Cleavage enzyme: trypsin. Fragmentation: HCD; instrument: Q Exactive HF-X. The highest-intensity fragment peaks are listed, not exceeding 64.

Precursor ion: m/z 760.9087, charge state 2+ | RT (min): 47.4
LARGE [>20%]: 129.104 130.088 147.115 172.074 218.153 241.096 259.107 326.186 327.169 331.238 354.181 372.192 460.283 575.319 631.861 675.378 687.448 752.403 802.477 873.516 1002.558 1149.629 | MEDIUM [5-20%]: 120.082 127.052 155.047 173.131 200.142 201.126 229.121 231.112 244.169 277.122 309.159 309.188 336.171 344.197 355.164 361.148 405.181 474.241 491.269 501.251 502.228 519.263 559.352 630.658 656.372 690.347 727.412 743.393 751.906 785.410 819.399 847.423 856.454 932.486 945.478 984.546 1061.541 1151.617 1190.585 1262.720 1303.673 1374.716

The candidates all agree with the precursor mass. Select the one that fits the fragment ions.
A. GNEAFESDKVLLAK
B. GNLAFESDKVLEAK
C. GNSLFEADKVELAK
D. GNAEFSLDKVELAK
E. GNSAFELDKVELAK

Result: C, GNSLFEADKVELAK. b and y ions matched in the spectrum: 10 for A, 11 for B, 22 for C, 15 for D and 16 for E.

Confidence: firm
Peaks accounted for: 120.08 -> imm. F, 129.10 -> y1-H2O, 130.09 -> y1-NH3, 147.12 -> y1, 155.05 -> b2-NH3, 172.07 -> b2, 200.14 -> y2-H2O, 201.13 -> y2-NH3, 218.15 -> y2, 229.12 -> VE internal, 231.11 -> a3, 241.10 -> b3-H2O, 259.11 -> b3, 277.12 -> FE internal, 331.24 -> y3, 344.20 -> a4, 354.18 -> b4-H2O, 355.16 -> b4-NH3, 372.19 -> b4, 460.28 -> y4, 491.27 -> a5, 501.25 -> b5-H2O, 519.26 -> b5, 559.35 -> y5, 575.32 -> y10²⁺, 631.86 -> y11²⁺, 675.38 -> y12²⁺, 687.45 -> y6, 751.91 -> precursor-H2O²⁺, 752.40 -> precursor-NH3²⁺, 802.48 -> y7, 873.52 -> y8, 984.55 -> y9-H2O, 1002.56 -> y9, 1061.54 -> b10, 1149.63 -> y10, 1190.59 -> b11, 1262.72 -> y11, 1303.67 -> b12, 1374.72 -> b13